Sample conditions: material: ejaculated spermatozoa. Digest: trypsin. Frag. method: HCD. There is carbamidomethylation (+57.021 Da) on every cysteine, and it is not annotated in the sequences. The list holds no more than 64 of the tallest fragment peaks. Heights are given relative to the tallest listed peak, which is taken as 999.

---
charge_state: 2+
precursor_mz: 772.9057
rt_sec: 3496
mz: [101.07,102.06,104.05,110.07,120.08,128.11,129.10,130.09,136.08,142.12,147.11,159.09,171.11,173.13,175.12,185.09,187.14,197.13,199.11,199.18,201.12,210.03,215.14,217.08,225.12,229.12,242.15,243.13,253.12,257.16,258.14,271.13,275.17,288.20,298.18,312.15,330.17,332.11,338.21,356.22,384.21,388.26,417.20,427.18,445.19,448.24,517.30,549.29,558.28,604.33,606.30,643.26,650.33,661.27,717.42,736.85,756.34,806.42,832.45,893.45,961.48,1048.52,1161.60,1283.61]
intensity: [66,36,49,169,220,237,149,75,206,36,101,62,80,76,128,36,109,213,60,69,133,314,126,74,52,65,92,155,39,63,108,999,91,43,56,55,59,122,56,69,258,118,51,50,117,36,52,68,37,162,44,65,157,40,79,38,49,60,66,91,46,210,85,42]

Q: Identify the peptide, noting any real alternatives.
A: {"(ac)-LDIISEDISELQK": "99%"}

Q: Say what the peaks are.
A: imm Q at 101.07; imm E at 102.06; a1 at 128.11; y1-H2O at 129.10; y1-NH3 at 130.09; y1 at 147.11; internal IS-CO at 173.13; internal IS at 201.12; internal SE at 217.08; internal DI at 229.12; internal LQ at 242.15; a2 at 243.13; b2-H2O at 253.12; y2-H2O at 257.16; y2-NH3 at 258.14; b2 at 271.13; y2 at 275.17; internal ISE-H2O at 312.15; internal ISE at 330.17; internal SED at 332.11; a3 at 356.22; b3 at 384.21; y3 at 388.26; internal ISED at 445.19; y4 at 517.30; y5 at 604.33; y6 at 717.42; y7 at 832.45; y8 at 961.48; y9 at 1048.52; y10 at 1161.60

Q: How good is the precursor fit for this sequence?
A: m/z calculated: 772.9063. Resulting error: -0.8 ppm.

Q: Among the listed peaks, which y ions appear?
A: y1, y2, y3, y4, y5, y6, y7, y8, y9 and y10.